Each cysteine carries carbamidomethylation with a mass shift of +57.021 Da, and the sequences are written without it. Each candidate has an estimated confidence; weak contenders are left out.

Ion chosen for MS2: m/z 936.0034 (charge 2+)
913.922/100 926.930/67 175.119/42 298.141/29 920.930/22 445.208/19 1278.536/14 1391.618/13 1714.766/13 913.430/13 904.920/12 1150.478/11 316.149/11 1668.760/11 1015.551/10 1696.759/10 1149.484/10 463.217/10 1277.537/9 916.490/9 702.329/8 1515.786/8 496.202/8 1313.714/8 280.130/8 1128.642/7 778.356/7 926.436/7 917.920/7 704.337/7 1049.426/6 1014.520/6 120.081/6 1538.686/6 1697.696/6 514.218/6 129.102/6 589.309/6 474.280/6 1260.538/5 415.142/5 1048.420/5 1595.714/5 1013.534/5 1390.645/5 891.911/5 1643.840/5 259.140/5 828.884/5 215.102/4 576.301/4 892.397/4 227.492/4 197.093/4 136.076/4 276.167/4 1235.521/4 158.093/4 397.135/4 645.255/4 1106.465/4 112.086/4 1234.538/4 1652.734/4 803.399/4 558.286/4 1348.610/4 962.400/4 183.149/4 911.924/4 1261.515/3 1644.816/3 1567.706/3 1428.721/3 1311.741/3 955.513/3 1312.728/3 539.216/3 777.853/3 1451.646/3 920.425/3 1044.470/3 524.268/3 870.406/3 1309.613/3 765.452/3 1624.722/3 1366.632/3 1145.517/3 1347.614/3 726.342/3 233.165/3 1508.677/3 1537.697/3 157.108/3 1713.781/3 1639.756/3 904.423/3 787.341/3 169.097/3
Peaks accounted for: {"112.086": "Imm-R-NH3", "157.108": "y1-H2O", "158.093": "y1-NH3", "175.119": "y1", "474.280": "y3", "558.286": "b5", "589.309": "y4", "704.337": "y5", "726.342": "b7-NH3", "803.399": "y6", "916.490": "y7", "955.513": "b9", "1015.551": "y8", "1128.642": "y9", "1313.714": "y11", "1428.721": "y12", "1515.786": "y13", "1643.840": "y14"}
Candidate peptides:
1) KVQSDGQLVLVDDWIR 0.99
Mods: none
Formula: C83H135N23O26
Error: -1.4 ppm
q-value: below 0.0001
Protein match: ATP-dependent RNA helicase A (DHX9, Q28141)
Organism: Bos taurus
Measured neutral mass: 1869.992 Da
Order not fixed by the main ion series: K1-V2, G6-Q7, W14-I15

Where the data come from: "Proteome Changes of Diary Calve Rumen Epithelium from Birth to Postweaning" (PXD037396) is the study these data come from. The sample originates from Bos taurus. Sample details: strain: Holstein; material: rumen epithelium. Proteolysis: trypsin. The mass spectrometer used was Q Exactive HF, with HCD as the fragmentation method.